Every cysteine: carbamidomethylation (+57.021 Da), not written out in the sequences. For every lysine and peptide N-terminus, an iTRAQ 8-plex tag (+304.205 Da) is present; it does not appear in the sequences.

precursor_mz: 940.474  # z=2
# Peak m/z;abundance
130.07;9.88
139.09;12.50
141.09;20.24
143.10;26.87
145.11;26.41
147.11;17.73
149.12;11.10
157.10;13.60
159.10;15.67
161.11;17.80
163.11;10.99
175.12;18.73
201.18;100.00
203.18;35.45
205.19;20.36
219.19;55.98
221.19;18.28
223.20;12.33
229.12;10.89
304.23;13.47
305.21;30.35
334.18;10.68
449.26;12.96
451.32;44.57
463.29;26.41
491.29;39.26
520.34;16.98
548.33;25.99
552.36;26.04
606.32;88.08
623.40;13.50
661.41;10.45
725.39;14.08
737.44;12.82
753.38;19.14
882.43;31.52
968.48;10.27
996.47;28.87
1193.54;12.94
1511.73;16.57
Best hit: WDFENM[Oxidation]NATK
Confidence: 0.99
Modified residues: oxidation on M6
Monoisotopic mass: 1878.9396 Da
Protein: UDP-Glucose-Pyrophosphorylase/Phosphoglucomutase (UGP/PGM, B7GE51)
Position in protein: 931-940
Observed mass: 1878.933 Da
Order not shown by the fragments: none
Ion assignments:
451.32	y1
552.36	y2
623.40	y3
737.44	y4
491.29	b1
606.32	b2
753.38	b3
882.43	b4
996.47	b5
463.29	a1
725.39	a3
305.21	tag ion

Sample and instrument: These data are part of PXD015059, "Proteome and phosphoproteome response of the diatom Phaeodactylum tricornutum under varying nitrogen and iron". Sample organism: Phaeodactylum tricornutum. Experimental condition: material: cells. Cleavage enzyme: trypsin. The mass spectrometer was LTQ Orbitrap Velos.